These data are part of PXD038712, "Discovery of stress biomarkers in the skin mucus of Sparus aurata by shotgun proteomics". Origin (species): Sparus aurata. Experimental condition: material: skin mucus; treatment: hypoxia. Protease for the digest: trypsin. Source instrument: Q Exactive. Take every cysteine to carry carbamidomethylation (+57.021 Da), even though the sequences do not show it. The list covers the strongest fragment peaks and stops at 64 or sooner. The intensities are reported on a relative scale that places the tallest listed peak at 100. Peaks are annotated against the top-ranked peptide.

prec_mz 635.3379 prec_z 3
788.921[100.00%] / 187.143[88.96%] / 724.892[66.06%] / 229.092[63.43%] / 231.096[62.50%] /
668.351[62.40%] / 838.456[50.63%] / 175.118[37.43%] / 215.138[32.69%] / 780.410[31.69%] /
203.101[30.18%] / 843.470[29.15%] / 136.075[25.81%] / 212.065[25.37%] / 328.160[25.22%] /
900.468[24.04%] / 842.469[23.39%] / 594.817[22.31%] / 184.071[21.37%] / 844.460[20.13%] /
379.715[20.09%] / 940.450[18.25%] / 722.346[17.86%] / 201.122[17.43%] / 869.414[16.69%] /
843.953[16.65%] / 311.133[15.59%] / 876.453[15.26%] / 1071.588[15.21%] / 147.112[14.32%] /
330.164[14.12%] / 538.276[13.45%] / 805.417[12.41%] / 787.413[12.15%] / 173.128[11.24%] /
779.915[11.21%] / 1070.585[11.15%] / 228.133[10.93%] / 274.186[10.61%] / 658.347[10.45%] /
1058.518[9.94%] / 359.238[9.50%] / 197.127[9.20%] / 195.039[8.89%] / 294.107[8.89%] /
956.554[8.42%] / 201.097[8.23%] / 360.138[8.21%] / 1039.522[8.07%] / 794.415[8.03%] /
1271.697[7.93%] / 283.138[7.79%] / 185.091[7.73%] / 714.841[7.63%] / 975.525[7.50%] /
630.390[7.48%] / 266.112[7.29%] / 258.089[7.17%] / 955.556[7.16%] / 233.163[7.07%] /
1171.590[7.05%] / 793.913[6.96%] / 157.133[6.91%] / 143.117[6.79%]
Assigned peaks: y(1) +R at 175.118, y(3) +AL at 359.238, y(6)^2+ +RNE at 379.715, y(9)^2+ +TTD at 538.276, y(10)^2+ +L at 594.817, y(11)^2+ +F at 668.351, y(12)^2+ +L at 724.892, y(13)^2+ +Q at 788.921, y(14)^2+ +V at 838.456, b(2) +NN at 229.092, b(3) +V at 328.160, y(9)-NH3 at 1058.518, y(10)-NH3 at 1171.590, y(13)-H2O^2+ at 779.915, y(13)-NH3^2+ at 780.410, b(2)-NH3 at 212.065, b(3)-NH3 at 311.133, a(2) at 201.097, internal-TT-H2O at 185.091, internal-LT-CO at 187.143, internal-LT-H2O at 197.127, internal-TT at 203.101, internal-LT at 215.138, internal-VQ at 228.133
Candidates, best first:
1) NNVQLFLTTDRNEALR (0.99)
Molecular formula: C81H134N26O27
Theoretical neutral mass: 1902.9912 Da
Precursor mass error: +0.4 ppm
Bonds covered: 9 of 15
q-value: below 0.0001
Stretches of unproven order: T8-D10, R11-E13, A14-L15